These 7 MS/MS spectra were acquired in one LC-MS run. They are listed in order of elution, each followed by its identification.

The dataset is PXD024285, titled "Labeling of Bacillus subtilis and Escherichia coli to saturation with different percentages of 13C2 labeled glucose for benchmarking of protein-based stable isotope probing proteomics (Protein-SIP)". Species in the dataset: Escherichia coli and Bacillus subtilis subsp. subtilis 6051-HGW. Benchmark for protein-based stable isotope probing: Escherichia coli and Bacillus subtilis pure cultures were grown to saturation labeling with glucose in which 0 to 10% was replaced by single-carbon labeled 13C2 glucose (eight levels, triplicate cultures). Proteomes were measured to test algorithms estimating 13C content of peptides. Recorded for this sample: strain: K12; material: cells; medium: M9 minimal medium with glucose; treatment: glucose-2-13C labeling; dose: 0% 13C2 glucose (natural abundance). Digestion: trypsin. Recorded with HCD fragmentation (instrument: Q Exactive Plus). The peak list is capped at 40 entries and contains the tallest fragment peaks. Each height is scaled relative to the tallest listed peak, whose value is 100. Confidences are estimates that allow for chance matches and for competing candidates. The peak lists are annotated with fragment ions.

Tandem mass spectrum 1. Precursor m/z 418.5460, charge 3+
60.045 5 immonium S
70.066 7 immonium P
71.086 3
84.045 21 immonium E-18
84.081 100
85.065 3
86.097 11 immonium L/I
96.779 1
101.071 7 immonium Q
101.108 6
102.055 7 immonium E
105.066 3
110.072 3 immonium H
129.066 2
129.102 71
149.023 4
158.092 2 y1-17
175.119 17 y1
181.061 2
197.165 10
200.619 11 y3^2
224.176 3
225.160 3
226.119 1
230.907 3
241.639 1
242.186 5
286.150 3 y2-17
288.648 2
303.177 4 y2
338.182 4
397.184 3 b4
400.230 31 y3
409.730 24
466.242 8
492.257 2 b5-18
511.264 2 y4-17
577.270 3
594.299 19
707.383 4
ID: GTHTLESQPQR [0.90]
Elemental formula: C51H84N18O19
Explained intensity: 32%
From protein: Ferric enterobactin-binding periplasmic protein FepB (fepB, P0AEL6)
Stretches of unproven order: G1-T4, L5-Q8

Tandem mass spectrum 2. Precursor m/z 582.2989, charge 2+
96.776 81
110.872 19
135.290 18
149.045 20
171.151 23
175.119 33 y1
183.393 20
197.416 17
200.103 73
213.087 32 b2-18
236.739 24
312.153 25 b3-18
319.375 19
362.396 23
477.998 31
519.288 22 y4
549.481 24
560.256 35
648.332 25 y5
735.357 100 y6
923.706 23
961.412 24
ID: ETVVSESEKR [0.90]
Elemental formula: C47H82N14O20
Explained intensity: 33%
From protein: Aminodeoxychorismate synthase component 1 (pabB, P05041)
Stretches of unproven order: E1-V4, S7-K9

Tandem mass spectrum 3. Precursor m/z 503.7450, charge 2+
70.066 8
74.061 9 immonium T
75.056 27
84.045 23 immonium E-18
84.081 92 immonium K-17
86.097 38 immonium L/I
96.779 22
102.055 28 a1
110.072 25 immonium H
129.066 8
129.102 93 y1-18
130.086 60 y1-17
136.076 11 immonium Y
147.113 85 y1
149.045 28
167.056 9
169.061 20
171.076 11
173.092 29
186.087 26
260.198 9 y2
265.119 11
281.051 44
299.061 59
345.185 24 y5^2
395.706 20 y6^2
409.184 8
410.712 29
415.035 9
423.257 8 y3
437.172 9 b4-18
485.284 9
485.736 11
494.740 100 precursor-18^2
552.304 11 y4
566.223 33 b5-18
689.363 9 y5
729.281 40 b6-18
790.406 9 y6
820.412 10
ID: ESTHEYLK [0.99]
Elemental formula: C44H67N11O16
Explained intensity: 66%
From protein: Probable acrylyl-CoA reductase AcuI (acuI, P26646)
Stretches of unproven order: E1-S2

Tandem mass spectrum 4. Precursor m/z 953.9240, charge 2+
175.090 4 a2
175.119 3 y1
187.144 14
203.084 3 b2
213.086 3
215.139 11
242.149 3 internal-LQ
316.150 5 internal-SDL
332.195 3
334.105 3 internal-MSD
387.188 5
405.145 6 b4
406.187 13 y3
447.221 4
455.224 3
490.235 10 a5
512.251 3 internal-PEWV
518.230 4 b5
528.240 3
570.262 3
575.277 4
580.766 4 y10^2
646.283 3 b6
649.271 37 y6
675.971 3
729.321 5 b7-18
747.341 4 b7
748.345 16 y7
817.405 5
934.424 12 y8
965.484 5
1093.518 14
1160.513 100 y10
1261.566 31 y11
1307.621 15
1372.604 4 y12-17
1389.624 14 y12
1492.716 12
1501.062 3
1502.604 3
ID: AMSDLQTPEWVGADC[+57.0215]AR [0.99]
Elemental formula: C79H123N23O28S2
Explained intensity: 72%
From protein: Metalloprotease PmbA (pmbA, P0AFK1)
Stretches of unproven order: A1-M2, S3-D4, P8-E9, G12-D14, C15-A16
Further peaks fit a co-eluting peptide: TLAEGQNVEFEIQDGQK, 2+, precursor 953.46. Ions: b2 215.14, y3 332.20, y4 447.22, y5 575.28, y7 817.41, y9 1093.52

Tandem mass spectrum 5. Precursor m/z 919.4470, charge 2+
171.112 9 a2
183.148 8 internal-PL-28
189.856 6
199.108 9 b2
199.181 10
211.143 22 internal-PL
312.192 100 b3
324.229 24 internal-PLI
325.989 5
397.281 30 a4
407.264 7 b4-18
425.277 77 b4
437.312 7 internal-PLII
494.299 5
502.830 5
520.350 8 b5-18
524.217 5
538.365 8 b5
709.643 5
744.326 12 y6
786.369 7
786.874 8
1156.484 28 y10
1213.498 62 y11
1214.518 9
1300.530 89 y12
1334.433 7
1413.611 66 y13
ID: TPLIISGPAEDSSEMYK [0.90]
Elemental formula: C80H128N18O29S
Explained intensity: 89%
From protein: Protein translocase subunit SecA (secA, Q8X996)
Stretches of unproven order: T1-P2, P8-D11, S12-K17

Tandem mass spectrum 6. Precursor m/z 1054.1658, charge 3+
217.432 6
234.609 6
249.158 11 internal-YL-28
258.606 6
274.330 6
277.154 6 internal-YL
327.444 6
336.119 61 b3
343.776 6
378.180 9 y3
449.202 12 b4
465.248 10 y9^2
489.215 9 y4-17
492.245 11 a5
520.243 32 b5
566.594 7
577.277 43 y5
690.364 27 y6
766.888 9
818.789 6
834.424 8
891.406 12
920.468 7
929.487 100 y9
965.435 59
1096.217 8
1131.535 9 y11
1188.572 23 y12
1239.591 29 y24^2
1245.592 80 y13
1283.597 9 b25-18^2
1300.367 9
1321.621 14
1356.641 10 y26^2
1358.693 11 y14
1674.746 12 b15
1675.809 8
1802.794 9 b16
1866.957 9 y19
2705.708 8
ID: GDYLAYSEEEHPVALQLGGSDPAALAQC[+57.0215]AK [0.90]
Elemental formula: C137H210N36O48S
Explained intensity: 73%
From protein: tRNA-dihydrouridine(20/20a) synthase (dusA, Q8X5V6)
Stretches of unproven order: G1-Y3, S7-H11, P12-L15, S20-D21, P22-A24, A26-Q27, C28-K30

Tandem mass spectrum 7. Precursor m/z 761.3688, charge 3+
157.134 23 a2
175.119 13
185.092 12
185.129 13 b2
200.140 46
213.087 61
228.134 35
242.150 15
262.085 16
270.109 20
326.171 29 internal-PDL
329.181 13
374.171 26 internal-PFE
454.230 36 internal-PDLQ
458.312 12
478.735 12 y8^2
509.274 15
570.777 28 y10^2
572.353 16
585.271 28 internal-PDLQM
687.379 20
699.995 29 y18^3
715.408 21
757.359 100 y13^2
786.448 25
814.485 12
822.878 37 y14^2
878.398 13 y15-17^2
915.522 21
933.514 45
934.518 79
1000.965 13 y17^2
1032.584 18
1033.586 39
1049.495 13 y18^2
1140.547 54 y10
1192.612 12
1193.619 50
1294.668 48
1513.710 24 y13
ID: IAPDLQMPFEPSHENMANLK [0.90]
Elemental formula: C100H156N26O31S2
Explained intensity: 42%
From protein: Pyrimidine/purine nucleotide 5'-monophosphate nucleosidase (ppnN, P0ADS0)
Stretches of unproven order: I1-A2, D4-Q6, P8-E10, P11-S12, H13-K20
Further peaks fit a co-eluting peptide: NLTC[+57.0215]VFVDNGLLR, 2+, precursor 760.90. Ions: y1 175.12, b2 228.13, b3 329.18, y4 458.31, y5 572.35, y6 687.38, y7 786.45, y8 933.51, y9 1032.58, y10 1192.61